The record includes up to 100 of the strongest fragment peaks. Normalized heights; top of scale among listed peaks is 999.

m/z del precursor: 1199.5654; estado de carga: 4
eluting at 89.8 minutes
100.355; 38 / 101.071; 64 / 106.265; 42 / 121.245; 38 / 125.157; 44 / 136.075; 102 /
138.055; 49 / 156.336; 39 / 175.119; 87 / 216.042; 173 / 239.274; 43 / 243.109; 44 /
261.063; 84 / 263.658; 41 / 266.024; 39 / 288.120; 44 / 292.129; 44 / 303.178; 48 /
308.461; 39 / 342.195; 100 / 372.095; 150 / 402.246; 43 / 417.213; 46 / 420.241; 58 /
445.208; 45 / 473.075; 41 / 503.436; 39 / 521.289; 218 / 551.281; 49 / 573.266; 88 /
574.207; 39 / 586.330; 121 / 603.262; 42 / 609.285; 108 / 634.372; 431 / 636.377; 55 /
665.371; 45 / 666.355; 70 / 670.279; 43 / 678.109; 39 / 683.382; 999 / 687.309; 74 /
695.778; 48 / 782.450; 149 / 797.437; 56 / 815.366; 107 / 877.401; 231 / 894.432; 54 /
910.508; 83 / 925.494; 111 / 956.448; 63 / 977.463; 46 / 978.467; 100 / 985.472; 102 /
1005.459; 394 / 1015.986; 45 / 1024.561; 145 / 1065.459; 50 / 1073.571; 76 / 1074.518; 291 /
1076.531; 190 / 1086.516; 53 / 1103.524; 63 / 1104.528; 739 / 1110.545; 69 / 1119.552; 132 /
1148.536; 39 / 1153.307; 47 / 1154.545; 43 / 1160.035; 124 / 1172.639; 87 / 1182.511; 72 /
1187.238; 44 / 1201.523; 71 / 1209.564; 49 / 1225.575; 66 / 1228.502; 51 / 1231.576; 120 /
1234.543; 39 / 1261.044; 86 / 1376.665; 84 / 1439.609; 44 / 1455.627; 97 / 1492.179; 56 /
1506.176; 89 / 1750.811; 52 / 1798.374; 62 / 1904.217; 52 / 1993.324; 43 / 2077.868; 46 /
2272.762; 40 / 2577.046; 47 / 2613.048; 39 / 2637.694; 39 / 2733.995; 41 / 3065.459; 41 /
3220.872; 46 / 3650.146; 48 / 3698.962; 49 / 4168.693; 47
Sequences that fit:
#1 [TMTpro]-DTIY[Phospho]QVPPSY[Phospho]QNQGIYQVPTGHGTQEQEVYQVPPSVQR 40%
#2 [TMTpro]-DTIY[Phospho]QVPPSYQNQGIY[Phospho]QVPTGHGTQEQEVYQVPPSVQR 35%
#3 [TMTpro]-DTIY[Phospho]QVPPSYQNQGIYQVPT[Phospho]GHGTQEQEVYQVPPSVQR 5%
#4 [TMTpro]-DTIY[Phospho]QVPPSYQNQGIYQVPTGHGT[Phospho]QEQEVYQVPPSVQR 5%
#5 none of these 15%
The fragments leave the site open.
Taxon: Homo sapiens
Ions assigned under the best match: 175.119 y(1) | 303.178 y(2) | 402.246 y(3) | 586.330 y(5) | 683.382 y(6) | 342.195 y(6)++ | 782.450 y(7) | 910.508 y(8) | 1073.571 y(9) | 1172.639 y(10) | 420.241 b(1) | 521.289 b(2) | 634.372 b(3) | 877.401 b(4) | 1005.459 b(5) | 1104.528 b(6) | 665.371 y(6)-H2O | 666.355 y(6)-NH3 | 1110.545 y(20)-NH3++ | 1086.516 b(6)-H2O | 977.463 a(5) | 1076.531 a(6) | 243.109 internal QN | 292.129 internal YQ | 372.095 internal Y[Phospho]Q | 101.071 Imm-Q | 136.075 Imm-Y | 216.042 Imm-Y(ph)

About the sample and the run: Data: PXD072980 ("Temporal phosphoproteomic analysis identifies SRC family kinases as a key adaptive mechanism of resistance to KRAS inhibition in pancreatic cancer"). Biological source: Homo sapiens. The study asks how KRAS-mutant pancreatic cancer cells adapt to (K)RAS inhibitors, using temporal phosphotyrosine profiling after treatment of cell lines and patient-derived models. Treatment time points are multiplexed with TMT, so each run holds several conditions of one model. Enzyme used for proteolysis: trypsin. These are HCD spectra acquired on Orbitrap Exploris 480.